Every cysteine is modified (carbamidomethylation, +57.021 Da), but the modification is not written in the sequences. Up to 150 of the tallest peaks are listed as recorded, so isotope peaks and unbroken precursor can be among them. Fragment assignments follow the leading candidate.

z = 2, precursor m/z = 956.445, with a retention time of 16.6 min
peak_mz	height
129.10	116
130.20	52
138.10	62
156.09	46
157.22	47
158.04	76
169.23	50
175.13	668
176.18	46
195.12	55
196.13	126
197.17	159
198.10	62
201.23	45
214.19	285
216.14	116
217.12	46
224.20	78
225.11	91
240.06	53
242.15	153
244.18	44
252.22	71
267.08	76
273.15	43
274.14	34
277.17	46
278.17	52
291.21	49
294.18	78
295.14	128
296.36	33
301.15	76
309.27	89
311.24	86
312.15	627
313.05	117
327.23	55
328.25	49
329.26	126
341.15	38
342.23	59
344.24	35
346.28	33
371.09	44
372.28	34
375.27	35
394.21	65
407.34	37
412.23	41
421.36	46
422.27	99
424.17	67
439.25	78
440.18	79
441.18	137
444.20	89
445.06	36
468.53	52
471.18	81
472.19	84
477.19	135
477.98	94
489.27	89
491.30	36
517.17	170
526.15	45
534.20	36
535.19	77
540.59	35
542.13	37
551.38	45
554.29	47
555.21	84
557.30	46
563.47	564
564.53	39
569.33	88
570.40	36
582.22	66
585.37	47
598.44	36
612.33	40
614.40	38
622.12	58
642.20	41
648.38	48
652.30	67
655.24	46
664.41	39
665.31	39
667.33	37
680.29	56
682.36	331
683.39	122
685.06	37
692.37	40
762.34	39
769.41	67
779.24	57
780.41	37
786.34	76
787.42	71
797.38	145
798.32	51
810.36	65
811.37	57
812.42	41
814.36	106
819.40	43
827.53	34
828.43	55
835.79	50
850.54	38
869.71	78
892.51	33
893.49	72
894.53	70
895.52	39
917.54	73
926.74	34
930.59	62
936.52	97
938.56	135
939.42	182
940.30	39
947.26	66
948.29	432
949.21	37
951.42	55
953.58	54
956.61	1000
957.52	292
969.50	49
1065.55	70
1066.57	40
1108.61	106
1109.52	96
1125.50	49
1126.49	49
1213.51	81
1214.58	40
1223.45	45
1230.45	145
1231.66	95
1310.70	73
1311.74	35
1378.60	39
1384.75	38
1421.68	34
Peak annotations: 175.13 (y1), 312.15 (y2), 441.18 (y3), 569.33 (y4), 682.36 (y5), 797.38 (y6), 953.58 (y7), 1125.50 (y9), 563.47 (y9^2+), 242.15 (b2), 329.26 (b3), 585.37 (b5), 1230.45 (b11), 158.04 (y1-NH3), 294.18 (y2-H2O), 295.14 (y2-NH3), 424.17 (y3-NH3), 665.31 (y5-NH3), 224.20 (b2-H2O), 225.11 (b2-NH3), 311.24 (b3-H2O), 439.25 (b4-H2O), 440.18 (b4-NH3), 769.41 (b7-H2O), 1213.51 (b11-NH3), 214.19 (a2), 301.15 (a3), 557.30 (a5), 948.29 (precursor-NH3^2+), 570.40 (y4 M+1), 683.39 (y5 M+1), 798.32 (y6 M+1), 1214.58 (b11-NH3 M+1)
Top candidate: QLSQQSDGDRDLQEHR
How sure: 99%
Elemental formula: C75H122N28O31
Share of listed intensity explained: 38%
Cleavages seen: 11 of 15
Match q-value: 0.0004
Source protein: Exocyst complex component 8 (EXOC8, Q8IYI6)

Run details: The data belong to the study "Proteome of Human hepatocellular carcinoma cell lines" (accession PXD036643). Source species: Homo sapiens. Recorded for this sample: run type: fraction series; strain: HCCLM3; material: cultured cells; health: hepatocellular carcinoma; medium: DMEM with 10% fetal bovine serum; extract: whole-cell lysate tryptic peptides, high-pH reversed-phase fractionated; fraction: 1. Proteolysis was carried out with trypsin. The instrument in this experiment was Q Exactive HF; ions were fragmented by HCD. Low-resolution MS/MS; allow 0.5 m/z on fragment masses.